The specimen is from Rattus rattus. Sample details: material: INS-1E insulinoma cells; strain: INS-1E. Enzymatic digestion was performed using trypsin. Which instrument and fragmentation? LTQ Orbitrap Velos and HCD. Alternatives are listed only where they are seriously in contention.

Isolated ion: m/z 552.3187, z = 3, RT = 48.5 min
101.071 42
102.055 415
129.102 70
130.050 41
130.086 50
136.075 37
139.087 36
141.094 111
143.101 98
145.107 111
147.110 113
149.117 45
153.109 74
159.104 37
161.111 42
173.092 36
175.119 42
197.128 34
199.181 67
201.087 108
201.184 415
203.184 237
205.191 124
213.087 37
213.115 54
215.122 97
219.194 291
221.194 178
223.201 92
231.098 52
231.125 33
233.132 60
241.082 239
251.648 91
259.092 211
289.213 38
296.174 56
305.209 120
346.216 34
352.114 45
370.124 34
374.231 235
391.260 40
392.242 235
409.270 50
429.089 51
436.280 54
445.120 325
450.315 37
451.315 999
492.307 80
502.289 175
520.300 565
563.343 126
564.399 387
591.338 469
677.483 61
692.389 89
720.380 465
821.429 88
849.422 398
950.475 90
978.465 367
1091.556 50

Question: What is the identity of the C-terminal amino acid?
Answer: Lysine [K].

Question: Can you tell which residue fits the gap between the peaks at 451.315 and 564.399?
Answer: The gap equals 113.084 and corresponds to leucine or isoleucine (L/I), which has a residue mass of 113.084.

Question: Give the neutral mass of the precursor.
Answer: It is 1653.934 Da, since (m/z − 1.00728) × 3 gives that value.

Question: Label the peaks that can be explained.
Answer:
  451.315 y1+
  564.399 y2+
  677.483 y3+
  392.242 b1+
  520.300 b2+
  591.338 b3+
  720.380 b4+
  849.422 b5+
  978.465 b6+
  1091.556 b7+
  502.289 b2-H2O+
  492.307 a2+
  563.343 a3+
  692.389 a4+
  821.429 a5+
  950.475 a6+
  173.092 int. AE-CO
  201.087 int. AE
  231.098 int. EE-CO
  241.082 int. EE-H2O
  259.092 int. EE
  101.071 imm(Q)
  102.055 imm(E)
  305.209 whole tag

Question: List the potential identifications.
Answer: {"(+304.21)-SQAEEELIK(+304.21)": "99%"}

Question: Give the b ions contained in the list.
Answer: b1, b2, b3, b4, b5, b6 and b7.